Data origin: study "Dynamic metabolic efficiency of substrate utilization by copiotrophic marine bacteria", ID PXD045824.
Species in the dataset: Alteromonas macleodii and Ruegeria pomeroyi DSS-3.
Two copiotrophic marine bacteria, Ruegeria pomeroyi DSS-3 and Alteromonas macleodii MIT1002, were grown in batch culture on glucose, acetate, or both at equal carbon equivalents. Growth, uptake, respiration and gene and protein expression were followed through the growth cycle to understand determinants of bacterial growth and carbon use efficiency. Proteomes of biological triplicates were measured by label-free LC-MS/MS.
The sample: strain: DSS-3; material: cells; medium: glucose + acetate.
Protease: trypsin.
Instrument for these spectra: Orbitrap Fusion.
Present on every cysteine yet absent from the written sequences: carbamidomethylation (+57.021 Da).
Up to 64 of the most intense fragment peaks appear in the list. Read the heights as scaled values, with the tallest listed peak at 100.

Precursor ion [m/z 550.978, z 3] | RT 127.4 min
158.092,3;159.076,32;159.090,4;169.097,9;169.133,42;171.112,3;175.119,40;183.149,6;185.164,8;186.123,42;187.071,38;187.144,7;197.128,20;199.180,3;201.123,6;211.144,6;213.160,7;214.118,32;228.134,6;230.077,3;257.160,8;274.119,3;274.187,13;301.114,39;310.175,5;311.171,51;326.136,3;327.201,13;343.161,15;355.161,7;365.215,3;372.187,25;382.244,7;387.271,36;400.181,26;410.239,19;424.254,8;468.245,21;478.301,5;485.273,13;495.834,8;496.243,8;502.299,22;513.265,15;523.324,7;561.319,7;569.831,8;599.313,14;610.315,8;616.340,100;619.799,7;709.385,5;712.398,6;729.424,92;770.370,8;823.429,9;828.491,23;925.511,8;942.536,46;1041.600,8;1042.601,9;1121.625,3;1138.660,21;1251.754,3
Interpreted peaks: 158.092 y1-NH3, 159.076 a2, 169.133 internal PV-CO, 175.119 y1, 183.149 internal LP-CO, 185.164 internal VL-CO, 186.123 internal NV-CO, 187.071 b2, 197.128 internal PV, 211.144 internal LP, 213.160 internal VL, 214.118 internal NV, 228.134 internal LN, 230.077 internal ND, 257.160 y2-NH3, 274.187 y2, 301.114 b3, 311.171 internal PVN, 327.201 internal NVL, 343.161 internal ENV, 365.215 y6²⁺, 372.187 a4, 387.271 y3, 400.181 b4, 410.239 internal PVNV, 424.254 internal NVLP, 485.273 y4-NH3, 496.243 b5-NH3, 502.299 y4, 513.265 b5, 523.324 internal PVNVL, 561.319 y10-NH3²⁺, 569.831 y10²⁺, 599.313 y5-NH3, 610.315 b6, 616.340 y5, 709.385 b7, 712.398 y6-NH3, 729.424 y6, 823.429 b8, 828.491 y7, 925.511 y8-NH3, 942.536 y8, 1041.600 y9, 1042.601 y9 M+1, 1121.625 y10-NH3, 1138.660 y10
Match: GENVLPVNVLNDLVR
Probability correct: 0.99
Other contenders: none in contention
PTMs: none
Theoretical neutral mass: 1649.9101 Da
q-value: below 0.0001
From protein: Polyhydroxyalkanoate synthesis repressor PhaR (SPO1294, Q5LTW6)
Protein positions: 69-83
Taxon: Ruegeria pomeroyi